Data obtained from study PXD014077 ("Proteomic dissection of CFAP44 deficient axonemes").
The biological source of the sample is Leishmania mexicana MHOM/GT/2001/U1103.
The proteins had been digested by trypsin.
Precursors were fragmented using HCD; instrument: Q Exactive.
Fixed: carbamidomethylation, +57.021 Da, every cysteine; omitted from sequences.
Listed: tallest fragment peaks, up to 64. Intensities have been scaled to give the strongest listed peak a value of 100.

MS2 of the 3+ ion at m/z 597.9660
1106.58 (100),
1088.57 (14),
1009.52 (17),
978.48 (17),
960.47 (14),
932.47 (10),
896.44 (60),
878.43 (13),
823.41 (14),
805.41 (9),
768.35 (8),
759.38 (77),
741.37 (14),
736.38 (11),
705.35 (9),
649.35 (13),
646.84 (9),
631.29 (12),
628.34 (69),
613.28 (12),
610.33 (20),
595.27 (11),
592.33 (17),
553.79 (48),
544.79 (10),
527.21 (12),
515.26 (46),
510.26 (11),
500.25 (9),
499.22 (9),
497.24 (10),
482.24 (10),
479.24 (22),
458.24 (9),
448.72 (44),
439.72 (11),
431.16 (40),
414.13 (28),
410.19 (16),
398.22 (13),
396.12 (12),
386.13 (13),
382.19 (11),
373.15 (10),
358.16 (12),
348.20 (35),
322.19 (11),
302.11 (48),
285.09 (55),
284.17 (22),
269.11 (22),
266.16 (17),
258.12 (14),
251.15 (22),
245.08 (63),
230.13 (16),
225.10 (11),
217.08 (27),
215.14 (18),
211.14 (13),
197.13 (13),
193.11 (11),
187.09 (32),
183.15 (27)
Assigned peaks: 1106.58 is y10 | 759.38 is y7 | 628.34 is y6 | 245.08 is internal DE | 896.44 is p++ | 302.11 is internal WD | 553.79 is y10++ | 515.26 is y5 | 448.72 is y8++ | 431.16 is internal WDE | 348.20 is internal PLH | 217.08 is internal DE-CO | 183.15 is internal IP-CO | 269.11 is internal HM | 251.15 is internal LH | 284.17 is y2 | 479.24 is internal PLHM | 610.33 is y11++ | 266.16 is y2-H2O | 1009.52 is y9 | 592.33 is internal PLHML | 230.13 is internal AW-CO | 258.12 is internal AW | 1088.57 is y10-H2O | 741.37 is y7-H2O | 211.14 is internal IP | 649.35 is internal PLHMLG | 358.16 is internal DEI | 225.10 is internal SH | 382.19 is internal LHM | 439.72 is y8-H2O++ | 373.15 is internal AWD | 544.79 is y10-H2O++ | 458.24 is y4
Possible identities:
1) AAWDEIPLHMLGSSHK: 99%
Monoisotopic mass: 1790.8774 Da; Precursor error: -0.7 ppm; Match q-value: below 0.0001; Protein: Cytochrome c oxidase VIII (COX VIII) (LMXM_30_1570, E9B1V7)